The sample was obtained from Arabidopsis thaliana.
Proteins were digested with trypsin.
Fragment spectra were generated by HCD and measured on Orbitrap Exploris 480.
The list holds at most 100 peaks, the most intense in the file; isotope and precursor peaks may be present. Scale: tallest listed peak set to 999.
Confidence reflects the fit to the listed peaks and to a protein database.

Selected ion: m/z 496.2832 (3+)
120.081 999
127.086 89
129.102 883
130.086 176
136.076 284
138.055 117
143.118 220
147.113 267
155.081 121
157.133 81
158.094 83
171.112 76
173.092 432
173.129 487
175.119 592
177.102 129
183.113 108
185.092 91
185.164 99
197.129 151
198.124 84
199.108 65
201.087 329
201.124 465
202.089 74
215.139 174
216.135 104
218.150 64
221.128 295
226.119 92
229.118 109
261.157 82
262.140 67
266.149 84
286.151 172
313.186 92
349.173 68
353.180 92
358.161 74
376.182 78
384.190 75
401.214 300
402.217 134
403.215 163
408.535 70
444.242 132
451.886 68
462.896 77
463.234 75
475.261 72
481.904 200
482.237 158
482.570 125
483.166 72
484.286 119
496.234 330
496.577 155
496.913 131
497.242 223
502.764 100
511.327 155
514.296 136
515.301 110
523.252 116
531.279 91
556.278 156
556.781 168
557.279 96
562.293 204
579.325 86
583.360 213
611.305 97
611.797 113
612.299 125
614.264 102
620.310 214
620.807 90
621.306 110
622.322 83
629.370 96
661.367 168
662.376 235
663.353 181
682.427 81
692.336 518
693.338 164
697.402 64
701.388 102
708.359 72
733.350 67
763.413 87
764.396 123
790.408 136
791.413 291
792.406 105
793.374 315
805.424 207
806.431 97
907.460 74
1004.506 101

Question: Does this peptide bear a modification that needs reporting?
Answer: No modifications to list.

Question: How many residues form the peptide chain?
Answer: 12 residues long.

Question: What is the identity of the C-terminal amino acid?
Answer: R, that is, arginine.

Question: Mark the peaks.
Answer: 175.119: y1 +R | 226.119: y3²⁺ +EF | 579.325: y4 +K | 708.359: y5 +E | 805.424: y6 +P | 403.215: y6²⁺ | 484.286: b4 | 583.360: b5 +V | 682.427: b6 +V | 158.094: y1-NH3 | 562.293: y4-NH3 | 444.242: y7-NH3²⁺ | 127.086: b2-NH3²⁺ | 120.081: imm F | 806.431: y6 M+1

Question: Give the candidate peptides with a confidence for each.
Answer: LRDVVVPEKEFR
Confidence in the match: 0.99

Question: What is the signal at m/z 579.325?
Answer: The peak at m/z 579.325 belongs to y4, i.e. the last 4 residues (KEFR), charge 1+.